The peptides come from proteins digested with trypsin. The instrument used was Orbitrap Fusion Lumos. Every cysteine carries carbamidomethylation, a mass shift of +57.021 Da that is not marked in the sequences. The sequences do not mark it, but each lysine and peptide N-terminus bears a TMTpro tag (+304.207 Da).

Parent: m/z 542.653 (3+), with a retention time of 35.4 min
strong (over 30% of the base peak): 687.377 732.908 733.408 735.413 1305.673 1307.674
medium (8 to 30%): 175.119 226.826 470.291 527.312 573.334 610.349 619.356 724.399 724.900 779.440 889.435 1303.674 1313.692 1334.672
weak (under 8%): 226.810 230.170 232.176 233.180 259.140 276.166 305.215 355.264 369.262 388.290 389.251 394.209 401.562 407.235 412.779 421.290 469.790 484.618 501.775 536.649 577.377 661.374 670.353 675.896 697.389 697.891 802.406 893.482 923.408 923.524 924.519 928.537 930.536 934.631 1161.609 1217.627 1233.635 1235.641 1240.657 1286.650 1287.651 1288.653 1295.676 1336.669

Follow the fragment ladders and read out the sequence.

The precursor is at m/z 542.653, its charge is 3+, and its neutral mass is 1624.937 Da.

Reading the y ions from the C-terminus, with water plus a proton (19.018) as the start:
y1 175.119: +156.101 = R
y2 276.166: +101.047 = T
y3 389.251: +113.085 = L/I
y5 573.334: +184.083 = tentatively P + S, order unknown
y6 687.377: +114.043 = N
y7 802.406: +115.029 = D
y8 889.435: +87.029 = S
Intact peptide (MH+) less the final y ion: 736.51 = K(+304.21) with the terminal +304.21

Putting the steps together: KSDN[184.083 Da]LTR. This is not a full sequence. Mass does not tell L from I, so L stands for either.

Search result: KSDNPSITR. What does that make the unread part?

- PS: calculated 184.085, observed 184.083
Its calculated mass is 1624.939 Da, and the precursor gives 1624.937.

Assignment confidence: 99%
Peak annotations: y1 175.119 | y2 276.166 | y3 389.251 | y5 573.334 | y6 687.377 | y7 802.406 | y8 889.435 | b1++ 369.262 | b2++ 412.779 | b3++ 470.291 | b4++ 527.312 | b6++ 619.356 | b7++ 675.896 | y2-NH3 259.140 | y6-NH3 670.353 | b6-H2O++ 610.349 | parent-H2O+++ 536.649 | tag ion 305.215